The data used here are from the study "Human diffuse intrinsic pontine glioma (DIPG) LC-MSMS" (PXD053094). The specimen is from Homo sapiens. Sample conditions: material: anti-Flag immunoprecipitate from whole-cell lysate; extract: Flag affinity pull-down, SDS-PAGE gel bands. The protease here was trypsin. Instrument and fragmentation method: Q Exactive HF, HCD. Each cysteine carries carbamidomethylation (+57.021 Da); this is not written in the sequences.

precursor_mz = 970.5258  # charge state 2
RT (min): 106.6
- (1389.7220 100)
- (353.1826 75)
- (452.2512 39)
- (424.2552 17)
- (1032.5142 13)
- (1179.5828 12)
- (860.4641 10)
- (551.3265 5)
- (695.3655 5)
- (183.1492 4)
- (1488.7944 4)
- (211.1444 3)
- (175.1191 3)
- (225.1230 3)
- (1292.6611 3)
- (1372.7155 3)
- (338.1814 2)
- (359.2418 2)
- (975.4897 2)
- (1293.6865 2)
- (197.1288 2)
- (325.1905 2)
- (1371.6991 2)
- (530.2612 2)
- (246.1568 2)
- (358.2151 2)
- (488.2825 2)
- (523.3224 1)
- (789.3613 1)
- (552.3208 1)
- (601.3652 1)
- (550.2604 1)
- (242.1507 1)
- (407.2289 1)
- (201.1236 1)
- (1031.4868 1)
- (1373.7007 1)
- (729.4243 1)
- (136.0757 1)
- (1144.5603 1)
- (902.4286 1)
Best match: [Gln->pyro-Glu]-QLQVVPLFGDMQIELAR
Match confidence: 99%
Formula: C88H142N22O25S
Share of listed intensity explained: 94%
Annotation:
ion	m/z
y1 +R	175.1191
y2 +A	246.1568
y3 +L	359.2418
y4 +E	488.2825
y5 +I	601.3652
y6 +Q	729.4243
y7 +M	860.4641
y8 +D	975.4897
y9 +G	1032.5142
y10 +F	1179.5828
y11 +L	1292.6611
y12 +P	1389.7220
y12(2+)	695.3655
y13 +V	1488.7944
b2 +[Gln->pyro-Glu]-QL	225.1230
b3 +Q	353.1826
b4 +V	452.2512
b5 +V	551.3265
y12-18	1371.6991
a2	197.1288
a3	325.1905
a4	424.2552
a5	523.3224
internal PL-28	183.1492
internal PL	211.1444
internal LQ	242.1507
internal PLF	358.2151
internal PLFGD	530.2612